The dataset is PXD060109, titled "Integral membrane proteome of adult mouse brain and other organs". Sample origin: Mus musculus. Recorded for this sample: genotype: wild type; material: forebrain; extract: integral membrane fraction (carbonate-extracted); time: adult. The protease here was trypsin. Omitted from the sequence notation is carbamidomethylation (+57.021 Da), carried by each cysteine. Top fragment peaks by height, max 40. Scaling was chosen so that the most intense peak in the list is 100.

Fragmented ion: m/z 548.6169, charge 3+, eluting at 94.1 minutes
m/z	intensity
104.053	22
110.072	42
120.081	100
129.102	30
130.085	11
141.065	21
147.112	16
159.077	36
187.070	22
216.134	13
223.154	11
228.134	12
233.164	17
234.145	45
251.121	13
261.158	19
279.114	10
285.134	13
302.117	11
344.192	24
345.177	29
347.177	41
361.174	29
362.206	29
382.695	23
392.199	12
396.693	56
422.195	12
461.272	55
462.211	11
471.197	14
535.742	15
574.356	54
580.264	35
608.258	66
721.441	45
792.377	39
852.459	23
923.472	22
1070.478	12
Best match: GEFHHIAMFLVQSK
Chance of being right: 0.99
Monoisotopic mass: 1642.8290 Da | Precursor error: -0.1 ppm | Matched intensity: 84% | Protein match: Inactive dipeptidyl peptidase 10 (Dpp10, Q6NXK7) | Location: 397-410 | Organism: Mus musculus | Precursor neutral mass: 1642.829 Da
Assigned peaks: imm. M at 104.053, imm. H at 110.072, imm. F at 120.081, y1-H2O at 129.102, y1-NH3 at 130.085, y1 at 147.112, a2 at 159.077, b2 at 187.070, y2-H2O at 216.134, internal VQ at 228.134, internal FL-CO at 233.164, y2 at 234.145, internal MF-CO at 251.121, internal FL at 261.158, internal MF at 279.114, internal FH at 285.134, y3-H2O at 344.192, y3-NH3 at 345.177, b6++ at 361.174, y3 at 362.206, internal MFL at 392.199, b7++ at 396.693, internal FHH at 422.195, y4 at 461.272, b8++ at 462.211, b4 at 471.197, b9++ at 535.742, y5 at 574.356, a5 at 580.264, b5 at 608.258, b7 at 792.377, y7 at 852.459, b9 at 1070.478